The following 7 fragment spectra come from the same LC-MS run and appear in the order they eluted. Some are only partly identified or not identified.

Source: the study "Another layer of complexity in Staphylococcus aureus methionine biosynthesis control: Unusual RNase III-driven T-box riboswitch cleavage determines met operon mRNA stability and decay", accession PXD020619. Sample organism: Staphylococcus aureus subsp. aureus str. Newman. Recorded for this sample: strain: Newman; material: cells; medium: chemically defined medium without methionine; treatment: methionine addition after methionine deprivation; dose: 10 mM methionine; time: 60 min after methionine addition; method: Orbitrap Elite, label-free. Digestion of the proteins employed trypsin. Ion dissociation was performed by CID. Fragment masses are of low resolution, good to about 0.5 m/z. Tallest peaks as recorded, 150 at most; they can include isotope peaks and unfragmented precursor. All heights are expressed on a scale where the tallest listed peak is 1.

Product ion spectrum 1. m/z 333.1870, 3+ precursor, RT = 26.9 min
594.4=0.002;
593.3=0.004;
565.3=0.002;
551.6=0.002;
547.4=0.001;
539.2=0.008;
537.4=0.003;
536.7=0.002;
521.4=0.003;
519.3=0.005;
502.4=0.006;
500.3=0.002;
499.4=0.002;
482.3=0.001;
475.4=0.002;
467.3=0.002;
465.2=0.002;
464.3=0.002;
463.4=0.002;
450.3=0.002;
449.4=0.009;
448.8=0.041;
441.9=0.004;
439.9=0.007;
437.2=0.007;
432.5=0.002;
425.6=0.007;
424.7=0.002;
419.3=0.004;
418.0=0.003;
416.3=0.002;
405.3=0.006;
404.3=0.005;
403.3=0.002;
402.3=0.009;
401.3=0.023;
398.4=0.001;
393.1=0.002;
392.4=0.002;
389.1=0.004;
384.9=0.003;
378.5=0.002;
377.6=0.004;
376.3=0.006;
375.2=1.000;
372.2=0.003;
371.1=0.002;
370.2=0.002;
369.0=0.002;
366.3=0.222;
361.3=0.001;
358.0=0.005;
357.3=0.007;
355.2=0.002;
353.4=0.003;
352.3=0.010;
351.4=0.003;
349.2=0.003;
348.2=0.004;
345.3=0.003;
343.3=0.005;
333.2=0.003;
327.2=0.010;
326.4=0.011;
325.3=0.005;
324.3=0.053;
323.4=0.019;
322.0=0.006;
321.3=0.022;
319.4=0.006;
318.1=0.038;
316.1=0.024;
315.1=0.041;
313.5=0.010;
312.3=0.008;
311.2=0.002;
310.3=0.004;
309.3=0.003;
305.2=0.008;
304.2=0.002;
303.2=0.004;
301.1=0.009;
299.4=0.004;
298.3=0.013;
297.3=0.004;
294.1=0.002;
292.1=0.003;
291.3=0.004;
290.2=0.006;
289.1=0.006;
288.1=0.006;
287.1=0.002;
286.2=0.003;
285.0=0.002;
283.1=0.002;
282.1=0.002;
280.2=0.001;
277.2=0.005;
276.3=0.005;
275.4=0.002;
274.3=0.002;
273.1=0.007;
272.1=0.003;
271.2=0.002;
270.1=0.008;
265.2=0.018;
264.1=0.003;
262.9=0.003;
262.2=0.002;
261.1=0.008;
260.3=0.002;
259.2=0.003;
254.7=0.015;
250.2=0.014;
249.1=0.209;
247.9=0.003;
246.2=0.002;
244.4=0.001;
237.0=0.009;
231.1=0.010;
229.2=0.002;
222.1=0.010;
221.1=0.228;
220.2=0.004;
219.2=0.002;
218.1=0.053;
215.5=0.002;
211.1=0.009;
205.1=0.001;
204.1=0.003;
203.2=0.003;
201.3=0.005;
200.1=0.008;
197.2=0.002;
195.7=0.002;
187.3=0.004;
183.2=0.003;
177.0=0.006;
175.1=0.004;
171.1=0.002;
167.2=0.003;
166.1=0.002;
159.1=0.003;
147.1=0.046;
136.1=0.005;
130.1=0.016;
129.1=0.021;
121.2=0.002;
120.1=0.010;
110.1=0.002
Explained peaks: 129.1 = y(1)-H2O, 147.1 = y(1), 221.1 = a(2) or b(4)-H2O²⁺, 249.1 = b(2), 366.3 = y(6)-H2O²⁺, 375.2 = y(6)²⁺, 448.8 = y(7)²⁺
Peptide call: TFPLH[Carbamidomethyl]TPK [0.70]

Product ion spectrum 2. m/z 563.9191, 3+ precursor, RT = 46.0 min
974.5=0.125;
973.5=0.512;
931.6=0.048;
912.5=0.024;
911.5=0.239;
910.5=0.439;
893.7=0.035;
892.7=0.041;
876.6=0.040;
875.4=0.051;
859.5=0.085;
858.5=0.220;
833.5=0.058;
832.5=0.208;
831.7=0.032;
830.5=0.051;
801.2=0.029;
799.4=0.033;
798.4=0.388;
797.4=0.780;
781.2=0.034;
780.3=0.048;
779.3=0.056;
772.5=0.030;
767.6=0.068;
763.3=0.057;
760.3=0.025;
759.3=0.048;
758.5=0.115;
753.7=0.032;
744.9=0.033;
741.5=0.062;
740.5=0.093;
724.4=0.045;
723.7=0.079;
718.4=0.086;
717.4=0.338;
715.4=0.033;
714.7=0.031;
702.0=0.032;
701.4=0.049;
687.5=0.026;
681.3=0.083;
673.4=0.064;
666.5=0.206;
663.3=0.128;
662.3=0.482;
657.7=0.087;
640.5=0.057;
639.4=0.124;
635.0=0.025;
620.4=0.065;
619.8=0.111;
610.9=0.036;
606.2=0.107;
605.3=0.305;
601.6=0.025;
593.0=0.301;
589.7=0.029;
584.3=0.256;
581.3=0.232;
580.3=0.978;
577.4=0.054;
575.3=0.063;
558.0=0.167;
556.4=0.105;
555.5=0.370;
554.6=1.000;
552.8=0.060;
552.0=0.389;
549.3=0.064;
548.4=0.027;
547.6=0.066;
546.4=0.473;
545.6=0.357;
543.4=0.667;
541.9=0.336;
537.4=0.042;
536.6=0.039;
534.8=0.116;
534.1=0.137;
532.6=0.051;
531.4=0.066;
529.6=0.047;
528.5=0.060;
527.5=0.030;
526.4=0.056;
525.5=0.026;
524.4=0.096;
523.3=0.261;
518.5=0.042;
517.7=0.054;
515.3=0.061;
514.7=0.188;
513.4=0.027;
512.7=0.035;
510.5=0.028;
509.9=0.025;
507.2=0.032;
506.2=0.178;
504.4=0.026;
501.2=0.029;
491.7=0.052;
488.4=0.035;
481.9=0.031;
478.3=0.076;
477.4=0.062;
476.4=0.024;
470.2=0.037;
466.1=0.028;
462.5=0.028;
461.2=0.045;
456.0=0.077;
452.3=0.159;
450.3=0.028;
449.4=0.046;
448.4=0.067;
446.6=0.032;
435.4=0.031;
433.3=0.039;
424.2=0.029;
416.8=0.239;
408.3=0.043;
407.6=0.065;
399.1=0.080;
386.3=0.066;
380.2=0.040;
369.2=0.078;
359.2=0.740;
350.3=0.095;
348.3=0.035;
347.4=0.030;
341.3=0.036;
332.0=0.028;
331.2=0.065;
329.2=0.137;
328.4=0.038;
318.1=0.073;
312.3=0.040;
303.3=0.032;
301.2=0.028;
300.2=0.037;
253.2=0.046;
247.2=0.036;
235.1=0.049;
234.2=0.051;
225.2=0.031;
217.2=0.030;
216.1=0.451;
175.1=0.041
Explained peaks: 175.1 = y(1), 234.2 = a(2), 331.2 = a(3), 359.2 = b(3) or y(6)²⁺, 416.8 = y(7)²⁺, 452.3 = y(3), 506.2 = b(4), 507.2 = b(4)+i, 514.7 = y(9)²⁺, 523.3 = y(4), 524.4 = y(4)+i, 543.4 = y(10)²⁺, 558.0 = parent-H2O³⁺, 580.3 = y(5), 581.3 = y(5)+i, 593.0 = y(11)²⁺, 605.3 = b(5), 606.2 = b(5)+i, 619.8 = b(12)²⁺, 662.3 = b(6), 663.3 = b(6)+i, 666.5 = y(12)²⁺, 717.4 = y(6), 718.4 = y(6)+i, 758.5 = b(14)²⁺, 832.5 = y(7), 833.5 = y(7)+i, 858.5 = b(8), 859.5 = b(8)+i, 973.5 = b(9), 974.5 = b(9)+i
Peptide call: M[Oxidation]ND[Dehydrated]FVGPVDHGAYNR [0.85]

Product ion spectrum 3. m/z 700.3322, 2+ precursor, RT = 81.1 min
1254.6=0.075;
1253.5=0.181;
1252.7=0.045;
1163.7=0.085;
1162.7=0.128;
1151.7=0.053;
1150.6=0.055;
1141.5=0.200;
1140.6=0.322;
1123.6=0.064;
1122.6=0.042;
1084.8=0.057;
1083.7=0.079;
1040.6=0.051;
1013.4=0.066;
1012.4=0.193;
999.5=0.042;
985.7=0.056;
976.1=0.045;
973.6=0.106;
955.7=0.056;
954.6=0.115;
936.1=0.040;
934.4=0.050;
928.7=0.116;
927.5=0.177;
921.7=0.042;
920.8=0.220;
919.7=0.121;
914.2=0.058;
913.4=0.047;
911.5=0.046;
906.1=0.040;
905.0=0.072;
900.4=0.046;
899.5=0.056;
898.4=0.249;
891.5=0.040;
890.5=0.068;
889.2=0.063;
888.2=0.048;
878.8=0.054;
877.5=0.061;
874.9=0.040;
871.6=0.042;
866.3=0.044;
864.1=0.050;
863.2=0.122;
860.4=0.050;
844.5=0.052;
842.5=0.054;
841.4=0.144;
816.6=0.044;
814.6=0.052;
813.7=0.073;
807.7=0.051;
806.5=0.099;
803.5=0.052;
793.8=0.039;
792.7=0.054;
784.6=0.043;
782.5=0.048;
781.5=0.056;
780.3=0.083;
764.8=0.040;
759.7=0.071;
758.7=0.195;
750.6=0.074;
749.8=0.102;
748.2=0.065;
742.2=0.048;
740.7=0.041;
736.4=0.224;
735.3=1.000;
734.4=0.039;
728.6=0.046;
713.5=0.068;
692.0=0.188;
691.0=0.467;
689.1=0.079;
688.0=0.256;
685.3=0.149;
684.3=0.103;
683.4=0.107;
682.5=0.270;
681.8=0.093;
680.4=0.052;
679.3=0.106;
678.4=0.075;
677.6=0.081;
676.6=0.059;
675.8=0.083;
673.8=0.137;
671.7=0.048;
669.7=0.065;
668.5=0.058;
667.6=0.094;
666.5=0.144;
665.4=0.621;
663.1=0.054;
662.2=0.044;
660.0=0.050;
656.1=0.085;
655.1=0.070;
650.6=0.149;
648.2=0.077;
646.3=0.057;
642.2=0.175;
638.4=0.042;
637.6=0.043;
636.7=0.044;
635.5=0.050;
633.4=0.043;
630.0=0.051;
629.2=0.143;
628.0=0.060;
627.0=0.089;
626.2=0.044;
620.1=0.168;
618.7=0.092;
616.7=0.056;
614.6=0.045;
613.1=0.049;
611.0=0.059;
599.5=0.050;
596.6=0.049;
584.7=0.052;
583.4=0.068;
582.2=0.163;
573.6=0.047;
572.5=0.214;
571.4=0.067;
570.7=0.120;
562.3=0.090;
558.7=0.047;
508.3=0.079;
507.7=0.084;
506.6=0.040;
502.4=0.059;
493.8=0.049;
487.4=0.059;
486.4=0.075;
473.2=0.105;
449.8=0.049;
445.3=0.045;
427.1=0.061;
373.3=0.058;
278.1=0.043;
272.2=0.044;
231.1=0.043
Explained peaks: 231.1 = a(2), 445.3 = a(4), 473.2 = b(4), 502.4 = y(4), 620.1 = b(5), 627.0 = y(10)²⁺, 665.4 = y(5), 666.5 = y(5)+i, 691.0 = parent-H2O²⁺, 735.3 = b(6), 736.4 = b(6)+i, 780.3 = y(6), 898.4 = b(7), 899.5 = b(7)+i, 927.5 = y(7), 928.7 = y(7)+i, 1012.4 = b(8), 1013.4 = b(8)+i, 1040.6 = y(8), 1140.6 = b(9), 1253.5 = b(10), 1254.6 = b(10)+i
Peptide call: M[Oxidation]E[Dehydrated]TIFDYNQIK [0.70]; alternatively M[Oxidation]ET[Dehydrated]IFDYNQIK [0.20]
These differ only in where the modification sits.

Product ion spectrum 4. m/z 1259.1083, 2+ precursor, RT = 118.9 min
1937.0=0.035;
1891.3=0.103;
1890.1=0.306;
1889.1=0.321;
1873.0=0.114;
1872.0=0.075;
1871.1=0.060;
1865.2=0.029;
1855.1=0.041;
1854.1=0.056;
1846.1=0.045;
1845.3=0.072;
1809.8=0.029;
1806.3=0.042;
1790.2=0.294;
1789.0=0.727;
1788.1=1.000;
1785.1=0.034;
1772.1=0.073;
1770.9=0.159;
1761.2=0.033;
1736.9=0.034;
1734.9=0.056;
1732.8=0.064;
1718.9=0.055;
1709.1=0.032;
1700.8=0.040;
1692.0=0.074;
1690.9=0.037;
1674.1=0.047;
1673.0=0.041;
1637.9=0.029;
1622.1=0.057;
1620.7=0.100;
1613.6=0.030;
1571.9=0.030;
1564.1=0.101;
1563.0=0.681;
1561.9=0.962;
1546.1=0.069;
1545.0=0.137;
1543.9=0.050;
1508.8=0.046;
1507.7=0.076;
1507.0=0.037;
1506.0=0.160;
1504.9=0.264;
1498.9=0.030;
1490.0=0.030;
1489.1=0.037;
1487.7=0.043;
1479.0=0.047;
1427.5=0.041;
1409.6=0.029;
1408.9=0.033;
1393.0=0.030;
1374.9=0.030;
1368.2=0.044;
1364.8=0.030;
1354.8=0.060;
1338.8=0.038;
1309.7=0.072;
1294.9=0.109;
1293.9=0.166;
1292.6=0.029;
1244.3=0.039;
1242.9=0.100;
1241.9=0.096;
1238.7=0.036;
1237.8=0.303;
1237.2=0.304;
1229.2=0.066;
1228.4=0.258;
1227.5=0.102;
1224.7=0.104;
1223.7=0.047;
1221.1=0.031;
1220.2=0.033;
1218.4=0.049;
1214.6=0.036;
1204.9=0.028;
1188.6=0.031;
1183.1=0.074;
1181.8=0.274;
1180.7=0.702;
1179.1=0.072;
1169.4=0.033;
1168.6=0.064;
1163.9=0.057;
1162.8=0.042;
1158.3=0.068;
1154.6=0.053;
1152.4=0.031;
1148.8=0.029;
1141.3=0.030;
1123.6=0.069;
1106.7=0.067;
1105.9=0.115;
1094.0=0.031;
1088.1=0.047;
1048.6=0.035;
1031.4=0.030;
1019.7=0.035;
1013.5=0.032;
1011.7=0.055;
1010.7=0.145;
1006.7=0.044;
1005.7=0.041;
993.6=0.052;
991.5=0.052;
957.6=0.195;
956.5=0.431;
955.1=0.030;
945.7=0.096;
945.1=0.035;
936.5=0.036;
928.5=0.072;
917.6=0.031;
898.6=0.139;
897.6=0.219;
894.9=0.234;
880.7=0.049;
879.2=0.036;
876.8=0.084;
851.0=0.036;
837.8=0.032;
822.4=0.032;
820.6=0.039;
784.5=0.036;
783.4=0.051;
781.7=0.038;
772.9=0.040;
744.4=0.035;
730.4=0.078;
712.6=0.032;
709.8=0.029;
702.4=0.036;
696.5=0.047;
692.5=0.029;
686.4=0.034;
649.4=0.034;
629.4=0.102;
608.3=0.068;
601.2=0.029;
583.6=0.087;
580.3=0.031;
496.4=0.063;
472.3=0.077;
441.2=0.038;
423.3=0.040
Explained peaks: 496.4 = y(4), 629.4 = b(5), 696.5 = y(6), 702.4 = a(6), 730.4 = b(6), 783.4 = y(7), 894.9 = y(17)²⁺, 897.6 = y(8), 898.6 = y(8)+i, 928.5 = a(8), 956.5 = b(8), 957.6 = b(8)+i, 993.6 = y(9)-NH3, 1010.7 = y(9), 1011.7 = y(9)+i, 1013.5 = b(9), 1105.9 = y(21)²⁺, 1123.6 = y(10), 1162.8 = y(11)-H2O, 1180.7 = y(11), 1181.8 = y(11)+i, 1224.7 = b(11), 1293.9 = y(12), 1294.9 = y(12)+i, 1309.7 = a(12), 1504.9 = y(14), 1506.0 = y(14)+i, 1543.9 = y(15)-H2O, 1561.9 = y(15), 1563.0 = y(15)+i, 1673.0 = y(16)-H2O, 1690.9 = y(16), 1734.9 = b(16), 1770.9 = y(17)-NH3, 1772.1 = y(17)-NH3+i, 1788.1 = y(17), 1789.0 = y(17)+i, 1871.1 = y(18)-H2O, 1889.1 = y(18), 1890.1 = y(18)+i
Peptide call: M[Oxidation]C[Carbamidomethyl]PIE[Dehydrated]TPEGPNIGLINSLSSYAR [0.70]; alternatively M[Oxidation]C[Carbamidomethyl]PIET[Dehydrated]PEGPNIGLINSLSSYAR [0.10]; alternatively M[Oxidation]C[Carbamidomethyl]PLE[Dehydrated]TPEGPNIGLINSLSSYAR [0.05]

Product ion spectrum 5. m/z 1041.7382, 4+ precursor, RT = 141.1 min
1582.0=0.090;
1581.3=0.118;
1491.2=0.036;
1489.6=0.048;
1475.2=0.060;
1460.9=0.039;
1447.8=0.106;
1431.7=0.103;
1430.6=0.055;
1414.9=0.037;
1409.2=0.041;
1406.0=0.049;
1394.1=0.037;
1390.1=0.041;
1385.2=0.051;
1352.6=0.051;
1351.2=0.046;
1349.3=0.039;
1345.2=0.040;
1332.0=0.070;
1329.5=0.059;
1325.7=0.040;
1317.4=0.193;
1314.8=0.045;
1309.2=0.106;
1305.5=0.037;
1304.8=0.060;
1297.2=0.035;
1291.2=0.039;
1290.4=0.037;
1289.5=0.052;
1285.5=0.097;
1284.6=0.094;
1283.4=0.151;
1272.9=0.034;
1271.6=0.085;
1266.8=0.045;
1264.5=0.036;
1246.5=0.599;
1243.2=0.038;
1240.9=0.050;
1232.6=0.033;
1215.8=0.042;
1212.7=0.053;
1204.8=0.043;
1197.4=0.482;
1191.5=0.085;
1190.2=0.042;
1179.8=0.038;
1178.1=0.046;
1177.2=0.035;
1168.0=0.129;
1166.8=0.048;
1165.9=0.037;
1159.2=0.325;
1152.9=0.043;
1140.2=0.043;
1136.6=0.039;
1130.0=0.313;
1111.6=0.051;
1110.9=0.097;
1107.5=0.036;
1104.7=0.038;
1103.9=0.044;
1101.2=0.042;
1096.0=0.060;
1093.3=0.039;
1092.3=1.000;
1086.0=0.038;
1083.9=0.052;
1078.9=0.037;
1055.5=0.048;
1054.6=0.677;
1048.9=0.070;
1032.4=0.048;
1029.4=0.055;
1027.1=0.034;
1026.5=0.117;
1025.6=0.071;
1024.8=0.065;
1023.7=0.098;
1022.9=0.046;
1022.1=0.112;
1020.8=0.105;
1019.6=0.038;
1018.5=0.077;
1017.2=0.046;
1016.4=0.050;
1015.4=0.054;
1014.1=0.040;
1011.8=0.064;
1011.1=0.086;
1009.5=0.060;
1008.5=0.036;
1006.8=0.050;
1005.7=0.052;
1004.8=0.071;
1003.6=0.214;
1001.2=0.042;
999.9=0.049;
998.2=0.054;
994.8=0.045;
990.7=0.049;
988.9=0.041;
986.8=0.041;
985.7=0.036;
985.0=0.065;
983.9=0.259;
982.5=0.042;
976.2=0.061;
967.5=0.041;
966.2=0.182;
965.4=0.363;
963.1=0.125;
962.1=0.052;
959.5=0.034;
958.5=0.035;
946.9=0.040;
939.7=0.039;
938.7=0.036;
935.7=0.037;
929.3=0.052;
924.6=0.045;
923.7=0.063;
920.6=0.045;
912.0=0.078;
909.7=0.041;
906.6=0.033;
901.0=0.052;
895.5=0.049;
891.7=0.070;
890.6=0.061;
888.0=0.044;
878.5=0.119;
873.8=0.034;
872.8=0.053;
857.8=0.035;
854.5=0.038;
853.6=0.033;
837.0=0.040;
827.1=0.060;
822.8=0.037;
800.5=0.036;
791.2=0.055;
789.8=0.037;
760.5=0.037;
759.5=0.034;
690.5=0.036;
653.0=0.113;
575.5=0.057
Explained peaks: 575.5 = b(5), 653.0 = y(11)²⁺, 878.5 = y(22)³⁺, 890.6 = b(8), 983.9 = y(25)³⁺, 1003.6 = b(9), 1011.1 = y(17)²⁺, 1022.1 = y(26)³⁺, 1054.6 = y(9), 1055.5 = y(9)+i, 1092.3 = y(28)³⁺ or b(20)-NH3²⁺, 1168.0 = b(30)³⁺ or y(10), 1284.6 = b(12)-H2O, 1285.5 = b(12)-NH3, 1317.4 = y(22)²⁺, 1431.7 = b(13)
Peptide call: LGEQFDSLLPDSEVPERTEGYEGFYHLMNFEGTVEK with an M+1 precursor [0.90]

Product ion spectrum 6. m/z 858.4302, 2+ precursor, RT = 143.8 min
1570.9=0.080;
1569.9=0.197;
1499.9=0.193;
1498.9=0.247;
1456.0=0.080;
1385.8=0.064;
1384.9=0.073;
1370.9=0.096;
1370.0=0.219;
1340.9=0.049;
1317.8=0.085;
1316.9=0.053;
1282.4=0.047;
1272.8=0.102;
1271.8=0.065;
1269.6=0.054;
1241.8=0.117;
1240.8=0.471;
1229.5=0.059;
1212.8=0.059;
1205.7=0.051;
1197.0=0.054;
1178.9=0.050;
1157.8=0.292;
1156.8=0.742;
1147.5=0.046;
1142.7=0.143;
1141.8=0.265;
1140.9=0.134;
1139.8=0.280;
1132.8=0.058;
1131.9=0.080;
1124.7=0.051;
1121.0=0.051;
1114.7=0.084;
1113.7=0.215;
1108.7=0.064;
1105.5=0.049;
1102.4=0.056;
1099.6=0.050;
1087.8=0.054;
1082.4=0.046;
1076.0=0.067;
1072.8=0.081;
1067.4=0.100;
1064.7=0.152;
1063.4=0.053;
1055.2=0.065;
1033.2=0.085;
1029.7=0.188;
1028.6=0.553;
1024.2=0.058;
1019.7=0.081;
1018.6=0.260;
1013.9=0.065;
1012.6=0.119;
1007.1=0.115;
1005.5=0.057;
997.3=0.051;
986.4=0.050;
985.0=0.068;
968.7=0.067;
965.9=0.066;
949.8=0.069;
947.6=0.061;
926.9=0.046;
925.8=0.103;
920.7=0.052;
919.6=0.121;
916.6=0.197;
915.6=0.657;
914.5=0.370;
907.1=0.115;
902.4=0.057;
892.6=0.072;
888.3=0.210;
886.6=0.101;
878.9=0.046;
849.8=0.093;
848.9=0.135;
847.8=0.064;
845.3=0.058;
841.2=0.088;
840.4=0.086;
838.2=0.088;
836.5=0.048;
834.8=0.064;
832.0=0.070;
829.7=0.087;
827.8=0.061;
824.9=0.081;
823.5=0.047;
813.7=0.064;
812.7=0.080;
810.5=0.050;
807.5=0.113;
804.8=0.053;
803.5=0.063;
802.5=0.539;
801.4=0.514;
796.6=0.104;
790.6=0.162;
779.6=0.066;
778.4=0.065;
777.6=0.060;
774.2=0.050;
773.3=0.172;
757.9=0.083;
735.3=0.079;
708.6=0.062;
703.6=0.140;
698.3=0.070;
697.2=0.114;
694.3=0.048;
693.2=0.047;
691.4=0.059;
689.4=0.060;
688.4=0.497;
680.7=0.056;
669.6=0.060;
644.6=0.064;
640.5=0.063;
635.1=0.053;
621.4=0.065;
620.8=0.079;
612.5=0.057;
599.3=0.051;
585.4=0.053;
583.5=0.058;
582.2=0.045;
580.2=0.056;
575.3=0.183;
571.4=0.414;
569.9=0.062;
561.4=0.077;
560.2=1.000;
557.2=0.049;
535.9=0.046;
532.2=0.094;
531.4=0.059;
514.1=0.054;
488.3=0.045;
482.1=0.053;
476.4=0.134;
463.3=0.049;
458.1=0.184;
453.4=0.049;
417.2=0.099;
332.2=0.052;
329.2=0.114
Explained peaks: 329.2 = y(3)-H2O, 332.2 = b(3), 417.2 = a(4), 476.4 = y(4), 532.2 = a(5), 560.2 = b(5), 561.4 = b(5)+i, 575.3 = y(5), 688.4 = y(6) or b(6), 801.4 = b(7), 802.5 = y(7), 803.5 = y(7)+i, 914.5 = b(8), 915.6 = y(8), 916.6 = y(8)+i, 1028.6 = y(9), 1029.7 = y(9)+i, 1139.8 = y(10)-NH3, 1140.9 = y(10)-NH3+i, 1141.8 = b(10), 1142.7 = b(10)+i, 1156.8 = y(10), 1157.8 = y(10)+i, 1240.8 = b(11), 1241.8 = b(11)+i, 1271.8 = y(11), 1370.0 = b(12), 1370.9 = b(12)+i, 1384.9 = y(12), 1385.8 = y(12)+i, 1498.9 = b(13), 1569.9 = b(14), 1570.9 = b(14)+i
Peptide call: M[Oxidation]S[Dehydrated]DLDQILNLVEEAK [0.60]; alternatively M[Oxidation]SD[Dehydrated]LDQILNLVEEAK [0.25]
These differ only in where the modification sits.

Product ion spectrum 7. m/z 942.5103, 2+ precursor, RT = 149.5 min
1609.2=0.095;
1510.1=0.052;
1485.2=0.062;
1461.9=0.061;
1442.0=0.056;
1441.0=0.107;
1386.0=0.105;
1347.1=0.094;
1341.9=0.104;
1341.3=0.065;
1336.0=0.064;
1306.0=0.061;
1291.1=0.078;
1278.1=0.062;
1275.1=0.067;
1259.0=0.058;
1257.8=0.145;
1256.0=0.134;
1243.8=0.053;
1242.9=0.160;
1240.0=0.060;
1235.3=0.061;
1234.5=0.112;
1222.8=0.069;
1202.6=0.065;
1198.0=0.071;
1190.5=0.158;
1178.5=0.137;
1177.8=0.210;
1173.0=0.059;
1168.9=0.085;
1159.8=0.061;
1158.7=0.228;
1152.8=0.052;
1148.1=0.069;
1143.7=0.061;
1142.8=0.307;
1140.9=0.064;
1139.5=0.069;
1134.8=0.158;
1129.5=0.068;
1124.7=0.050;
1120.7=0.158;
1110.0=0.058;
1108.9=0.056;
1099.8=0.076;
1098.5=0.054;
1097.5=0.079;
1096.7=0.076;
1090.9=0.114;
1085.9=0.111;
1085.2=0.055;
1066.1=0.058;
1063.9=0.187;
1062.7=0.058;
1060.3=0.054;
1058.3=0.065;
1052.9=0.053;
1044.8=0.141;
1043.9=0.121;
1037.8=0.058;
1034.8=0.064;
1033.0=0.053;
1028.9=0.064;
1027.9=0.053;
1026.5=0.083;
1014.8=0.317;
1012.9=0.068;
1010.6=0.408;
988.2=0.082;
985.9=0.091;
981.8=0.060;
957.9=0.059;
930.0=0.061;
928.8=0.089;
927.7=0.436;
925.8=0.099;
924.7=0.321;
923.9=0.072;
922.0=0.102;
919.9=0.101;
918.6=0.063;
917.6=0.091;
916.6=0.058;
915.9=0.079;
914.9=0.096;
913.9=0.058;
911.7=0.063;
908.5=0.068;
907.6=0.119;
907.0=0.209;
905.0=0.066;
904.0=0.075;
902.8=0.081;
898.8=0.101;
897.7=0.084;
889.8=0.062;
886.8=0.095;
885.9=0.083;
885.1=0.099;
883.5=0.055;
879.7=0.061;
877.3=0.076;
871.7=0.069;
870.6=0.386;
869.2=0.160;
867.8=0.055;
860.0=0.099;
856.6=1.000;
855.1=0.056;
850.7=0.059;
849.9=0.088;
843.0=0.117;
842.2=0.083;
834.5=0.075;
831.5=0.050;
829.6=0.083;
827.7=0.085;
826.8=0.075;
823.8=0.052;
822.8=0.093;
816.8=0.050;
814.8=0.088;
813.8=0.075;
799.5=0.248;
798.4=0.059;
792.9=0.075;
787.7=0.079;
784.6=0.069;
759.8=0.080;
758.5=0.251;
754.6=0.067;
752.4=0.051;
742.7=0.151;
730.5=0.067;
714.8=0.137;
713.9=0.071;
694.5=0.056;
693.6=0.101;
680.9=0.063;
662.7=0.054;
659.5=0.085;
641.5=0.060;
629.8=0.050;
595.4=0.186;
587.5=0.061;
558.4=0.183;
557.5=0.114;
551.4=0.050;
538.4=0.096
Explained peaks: 538.4 = b(5), 587.5 = y(5), 595.4 = b(6), 742.7 = b(7), 759.8 = y(7), 799.5 = b(8), 856.6 = y(8), 870.6 = b(9), 871.7 = b(9)+i, 927.7 = y(9), 928.8 = y(9)+i, 1010.6 = b(11)-H2O, 1014.8 = y(10), 1085.9 = y(11), 1142.8 = y(12), 1143.7 = y(12)+i, 1461.9 = y(15)
Peptide call: [Delta:H(2)C(2)]-VIAIDGFGASAPGDLVVEK [0.90]